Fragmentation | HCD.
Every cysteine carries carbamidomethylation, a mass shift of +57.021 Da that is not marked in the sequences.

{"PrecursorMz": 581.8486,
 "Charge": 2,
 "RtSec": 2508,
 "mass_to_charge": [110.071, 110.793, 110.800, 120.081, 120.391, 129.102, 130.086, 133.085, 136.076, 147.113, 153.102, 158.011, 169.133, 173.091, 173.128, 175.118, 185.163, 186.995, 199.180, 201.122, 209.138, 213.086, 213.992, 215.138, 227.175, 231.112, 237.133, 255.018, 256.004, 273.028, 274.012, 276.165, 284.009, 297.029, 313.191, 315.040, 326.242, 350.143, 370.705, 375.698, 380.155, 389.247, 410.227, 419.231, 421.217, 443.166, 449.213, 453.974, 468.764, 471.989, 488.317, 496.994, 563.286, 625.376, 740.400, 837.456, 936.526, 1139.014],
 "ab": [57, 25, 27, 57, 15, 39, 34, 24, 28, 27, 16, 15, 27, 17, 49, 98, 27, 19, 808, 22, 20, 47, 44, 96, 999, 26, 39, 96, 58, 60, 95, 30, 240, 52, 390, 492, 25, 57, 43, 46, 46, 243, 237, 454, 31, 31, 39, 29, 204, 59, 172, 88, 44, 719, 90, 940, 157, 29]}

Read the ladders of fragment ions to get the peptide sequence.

The precursor has m/z 581.8486 and charge 2+, which gives a neutral mass of 1161.683 Da.

y-ion ladder, read starting at the C-terminus, from H2O plus a proton (19.018):
y1 175.118: +156.100 = R
y2 276.165: +101.047 = T
y3 389.247: +113.082 = L/I
y4 488.317: +99.070 = V
y5 625.376: +137.059 = H
y6 740.400: +115.024 = D
y7 837.456: +97.056 = P
y8 936.526: +99.070 = V
Between the last y ion and the whole peptide (MH+): 226.16 = perhaps L/I + L/I

b series, read from the N-terminus, starting from a proton (1.007):
b2 227.175: +226.168 = perhaps L/I + L/I
b3 326.242: +99.067 = V

From these steps alone: [226.168 Da]VPDHVLTR. Mass does not tell L from I, so L stands for either.

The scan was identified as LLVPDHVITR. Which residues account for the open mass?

Gap 226.168 -> LL (226.168)
The whole peptide comes to 1161.687 Da, against 1161.683 measured.

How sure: 99%
Ion assignments:
110.071 Imm-H
175.118 y1
199.180 a2
209.138 int. HV-CO
213.086 int. PD
215.138 int. IT
227.175 b2
237.133 int. HV
276.165 y2
313.191 y5^2+
326.242 b3
350.143 int. PDH
370.705 y6^2+
389.247 y3
410.227 y7-H2O^2+
419.231 y7^2+
449.213 int. VPDH
468.764 y8^2+
488.317 y4
625.376 y5
740.400 y6
837.456 y7
936.526 y8